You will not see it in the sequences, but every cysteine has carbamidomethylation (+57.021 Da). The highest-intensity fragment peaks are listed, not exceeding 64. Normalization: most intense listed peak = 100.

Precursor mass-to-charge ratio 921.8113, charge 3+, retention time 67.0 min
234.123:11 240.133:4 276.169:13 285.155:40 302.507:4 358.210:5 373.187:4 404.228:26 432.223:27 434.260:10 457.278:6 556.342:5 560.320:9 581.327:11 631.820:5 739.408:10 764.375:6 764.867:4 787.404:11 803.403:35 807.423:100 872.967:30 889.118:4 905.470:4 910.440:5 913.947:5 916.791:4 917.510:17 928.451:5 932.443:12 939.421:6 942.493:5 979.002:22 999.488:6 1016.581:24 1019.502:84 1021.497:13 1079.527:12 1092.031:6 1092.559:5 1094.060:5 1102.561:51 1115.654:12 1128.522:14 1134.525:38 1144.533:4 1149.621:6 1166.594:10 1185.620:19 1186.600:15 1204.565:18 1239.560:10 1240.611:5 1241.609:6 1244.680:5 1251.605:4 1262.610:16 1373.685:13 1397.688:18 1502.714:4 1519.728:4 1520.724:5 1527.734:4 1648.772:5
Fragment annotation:
y_4 434.260
y_5 +F 581.327
y_7 +PE 807.423
y_9 +PD 1019.502
y_10 +D 1134.525
y_11 +K 1262.610
y_11 2+ 631.820
y_13 +EQ 1519.728
y_14 +E 1648.772
y_19 2+ 1102.561
y_20 2+ +K 1166.594
b_3 +VAN 285.155
b_4 +F 432.223
b_5 +K 560.320
b_8 +PFI 917.510
b_9 +V 1016.581
b_10 +V 1115.654
b_11 +E 1244.680
b_15 2+ 872.967
b_17 2+ +PD 979.002
y_13-NH3 1502.714
y_19-NH3 2+ 1094.060
b_7-NH3 787.404
a_4 404.228
int FK 276.169
int PFI 358.210
int PFIV 457.278
y_13 isotope 1520.724
Candidate peptides:
1. VANFKPFIVVEEQKDPDPEFSTVK (99%)
Intensity explained: 66% | Bond coverage: 13 of 23 | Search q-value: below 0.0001 | Taxon: Nasonia vitripennis | Observed mass: 2762.412 Da | Stretches of unproven order: V1-N3, P6-I8, E12-Q13, P16-D17, P18-E19, S21-K24
Likely also present: AYHEQLSVAEITNACFEPANQM(+15.99)VK, 3+, precursor 922.77. Ions: y_7 803.403, b_8 928.451, y_8 932.443, b_9 999.488, b_10 1128.522, b_11 1241.609, b_14 1527.734

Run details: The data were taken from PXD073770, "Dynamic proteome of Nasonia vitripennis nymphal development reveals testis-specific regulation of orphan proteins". The biological material was derived from Nasonia vitripennis. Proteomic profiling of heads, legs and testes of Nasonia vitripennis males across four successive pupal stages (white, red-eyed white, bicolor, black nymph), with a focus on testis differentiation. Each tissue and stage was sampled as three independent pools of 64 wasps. Digestion enzyme: trypsin. Which instrument? Q Exactive HF.